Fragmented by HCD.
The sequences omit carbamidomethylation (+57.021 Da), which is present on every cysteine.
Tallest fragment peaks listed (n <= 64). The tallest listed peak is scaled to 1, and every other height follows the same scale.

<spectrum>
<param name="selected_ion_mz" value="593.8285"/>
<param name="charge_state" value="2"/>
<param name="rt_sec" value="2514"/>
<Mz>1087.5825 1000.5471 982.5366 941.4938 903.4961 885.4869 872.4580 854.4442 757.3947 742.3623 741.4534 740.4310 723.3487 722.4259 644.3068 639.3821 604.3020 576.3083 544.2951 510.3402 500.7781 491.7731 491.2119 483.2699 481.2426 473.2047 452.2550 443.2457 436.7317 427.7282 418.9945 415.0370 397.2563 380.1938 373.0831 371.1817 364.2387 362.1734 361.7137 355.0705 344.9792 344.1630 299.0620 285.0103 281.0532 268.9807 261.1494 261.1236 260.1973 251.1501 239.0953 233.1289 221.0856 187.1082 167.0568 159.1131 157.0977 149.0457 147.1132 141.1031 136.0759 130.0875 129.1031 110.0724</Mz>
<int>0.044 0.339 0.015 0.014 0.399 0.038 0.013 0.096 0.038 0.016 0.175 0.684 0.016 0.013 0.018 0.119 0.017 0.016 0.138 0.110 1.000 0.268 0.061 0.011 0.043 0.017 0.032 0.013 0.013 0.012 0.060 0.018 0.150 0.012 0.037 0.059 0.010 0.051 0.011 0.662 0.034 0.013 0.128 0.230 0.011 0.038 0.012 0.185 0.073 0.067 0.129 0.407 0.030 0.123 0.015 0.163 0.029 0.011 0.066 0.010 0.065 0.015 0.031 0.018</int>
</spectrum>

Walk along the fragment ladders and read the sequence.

Taking the precursor at m/z 593.8285 with its charge of 2+, we get a neutral mass of 1185.642 Da.

y series from the C-terminal end, starting value H2O + H+ (19.018):
y1 147.1132: +128.0954 = K
y2 260.1973: +113.0841 = L/I
y3 397.2563: +137.0590 = H
y4 510.3402: +113.0839 = L/I
y5 639.3821: +129.0419 = E
y6 740.4310: +101.0489 = T
y7 903.4961: +163.0651 = Y
y8 1000.5471: +97.0510 = P
y9 1087.5825: +87.0354 = S
From the last y ion to the intact peptide (MH+): 99.07 = V

matched_peptide = VSPYTEIHLK; calculated_mass = 1185.639 Da. Telling L from I takes more than these masses.

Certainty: confident
Interpreted peaks:
147.1132	y1
260.1973	y2
397.2563	y3
510.3402	y4
639.3821	y5
740.4310	y6
903.4961	y7
452.2550	y7²⁺
1000.5471	y8
500.7781	y8²⁺
1087.5825	y9
544.2951	y9²⁺
187.1082	b2
129.1031	y1-H2O
130.0875	y1-NH3
722.4259	y6-H2O
361.7137	y6-H2O²⁺
885.4869	y7-H2O
443.2457	y7-H2O²⁺
982.5366	y8-H2O
491.7731	y8-H2O²⁺
159.1131	a2
233.1289	internal-PY-CO
251.1501	internal-IH
261.1236	internal-PY
344.1630	internal-PYT-H2O
362.1734	internal-PYT
380.1938	internal-EIH
481.2426	internal-TEIH
491.2119	internal-PYTE
604.3020	internal-PYTEI
110.0724	imm(H)
136.0759	imm(Y)